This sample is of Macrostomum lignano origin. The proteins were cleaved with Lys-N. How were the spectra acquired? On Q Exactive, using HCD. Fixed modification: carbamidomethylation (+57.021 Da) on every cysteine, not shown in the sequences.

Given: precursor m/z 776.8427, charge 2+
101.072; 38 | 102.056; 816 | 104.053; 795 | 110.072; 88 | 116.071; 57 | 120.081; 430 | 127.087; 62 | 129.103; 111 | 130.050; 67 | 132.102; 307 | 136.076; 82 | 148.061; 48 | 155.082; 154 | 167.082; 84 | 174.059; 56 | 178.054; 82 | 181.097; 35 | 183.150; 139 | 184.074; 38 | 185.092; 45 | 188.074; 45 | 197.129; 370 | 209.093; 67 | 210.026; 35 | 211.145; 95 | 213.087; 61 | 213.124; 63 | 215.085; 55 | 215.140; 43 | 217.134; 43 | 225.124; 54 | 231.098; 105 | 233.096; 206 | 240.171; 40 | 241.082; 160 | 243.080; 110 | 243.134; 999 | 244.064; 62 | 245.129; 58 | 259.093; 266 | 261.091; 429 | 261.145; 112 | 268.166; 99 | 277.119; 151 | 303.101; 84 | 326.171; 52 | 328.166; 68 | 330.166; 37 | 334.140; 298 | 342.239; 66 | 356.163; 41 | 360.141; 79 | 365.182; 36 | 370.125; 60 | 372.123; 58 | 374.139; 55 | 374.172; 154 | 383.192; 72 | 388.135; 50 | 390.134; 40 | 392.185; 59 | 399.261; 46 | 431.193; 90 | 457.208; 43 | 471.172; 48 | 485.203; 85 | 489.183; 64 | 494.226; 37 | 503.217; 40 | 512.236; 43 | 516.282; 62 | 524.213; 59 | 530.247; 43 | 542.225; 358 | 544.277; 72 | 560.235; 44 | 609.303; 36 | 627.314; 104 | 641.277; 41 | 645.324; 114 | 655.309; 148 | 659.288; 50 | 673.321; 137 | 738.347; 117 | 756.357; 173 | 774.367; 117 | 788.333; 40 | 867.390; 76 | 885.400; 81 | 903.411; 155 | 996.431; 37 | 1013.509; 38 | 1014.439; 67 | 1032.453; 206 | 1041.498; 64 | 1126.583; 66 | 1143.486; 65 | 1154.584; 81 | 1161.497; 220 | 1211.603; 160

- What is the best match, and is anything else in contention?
  EPFEGLTEEEMEL - 99%

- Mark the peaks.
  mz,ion
102.056,a1
104.053,immonium M
120.081,immonium F
132.102,y1
197.129,int(LT-H2O)
209.093,b2-H2O
213.087,int(TE-H2O)
215.140,int(LT)
217.134,int(PF-CO)
231.098,int(TE)
233.096,int(EM-CO)
241.082,int(EE-H2O)
243.080,int(EM-H2O)
243.134,y2-H2O
245.129,int(PF)
259.093,int(EE)
261.091,int(EM)
261.145,y2
277.119,int(FE)
334.140,int(FEG)
356.163,b3-H2O
360.141,int(TEE)
370.125,int(EEE-H2O)
372.123,int(EEM-H2O)
374.172,b3
388.135,int(EEE)
390.134,int(EEM)
392.185,y3
431.193,int(PFEG)
485.203,b4-H2O
489.183,int(TEEE)
503.217,b4
542.225,b5-H2O
544.277,int(PFEGL)
560.235,b5
645.324,a6
655.309,b6-H2O
673.321,b6
756.357,b7-H2O
774.367,b7
885.400,b8-H2O
903.411,b8
1014.439,b9-H2O
1032.453,b9
1143.486,b10-H2O
1161.497,b10

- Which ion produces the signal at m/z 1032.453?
  For m/z 1032.453, the assignment is b9: the first 9 residues (EPFEGLTEE), charge 1+.

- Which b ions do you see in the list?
  b3, b4, b5, b6, b7, b8, b9 and b10.

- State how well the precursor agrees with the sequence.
  Error in ppm: +3.7 (calculated m/z 776.8398).

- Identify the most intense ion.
  Assignment for m/z 243.134: y2-H2O, i.e. the last 2 residues (EL), charge 1+ after loss of water.